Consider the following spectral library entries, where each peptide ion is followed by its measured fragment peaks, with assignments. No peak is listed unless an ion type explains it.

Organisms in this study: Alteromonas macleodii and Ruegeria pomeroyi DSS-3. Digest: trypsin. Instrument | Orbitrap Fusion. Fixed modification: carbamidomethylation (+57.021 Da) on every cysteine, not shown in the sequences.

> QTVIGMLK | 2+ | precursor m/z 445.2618
189.0690 [1201](internal GM) 202.1181 [570](a2+) 212.1026 [3010](b2-H2O+) 213.0865 [635](b2-NH3+) 230.1130 [641](b2+)
242.1859 [869](y2-H2O+) 260.1965 [4988](y2+) 270.1807 [1062](internal VIG) 302.1528 [2325](internal IGM) 311.1708 [1610](b3-H2O+)
391.2369 [878](y3+) 401.2221 [590](internal VIGM) 424.2550 [678](b4-H2O+) 436.2566 [4419](prec-H2O++) 448.2583 [10000](y4+)
481.2765 [4802](b5-H2O+) 561.3422 [5527](y5+) 612.3162 [2878](b6-H2O+) 660.4126 [2700](y6+) 761.4591 [799](y7+)
Probability correct: 99%

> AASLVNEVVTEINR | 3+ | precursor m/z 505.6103
158.0923 [570](y1-NH3+) 173.1284 [1722](internal SL-CO) 175.1188 [2603](y1+) 183.1126 [623](internal SL-H2O) 201.1232 [1909](internal SL)
203.1019 [820](internal TE-CO) 212.1025 [1002](b3-H2O+) 214.1177 [715](internal VN) 226.0818 [570](internal NE-H2O) 230.1129 [1077](b3+)
231.0968 [881](internal TE) 244.0925 [1798](internal NE) 272.1352 [1334](y2-NH3+) 289.1609 [1080](y2+) 325.1866 [1515](b4-H2O+)
343.1606 [1794](internal VNE) 343.1971 [571](b4+) 385.2199 [643](y3-NH3+) 402.2460 [3999](y3+) 531.2883 [3652](y4+)
614.3192 [590](y5-H2O+) 632.3355 [10000](y5+) 667.3389 [902](b7-H2O+) 668.3301 [803](b7-NH3+) 685.3485 [1498](b7+)
713.3929 [600](y6-H2O+) 731.4027 [8193](y6+) 830.4700 [1284](y7+) 1073.5569 [998](y9+)
Probability correct: 99%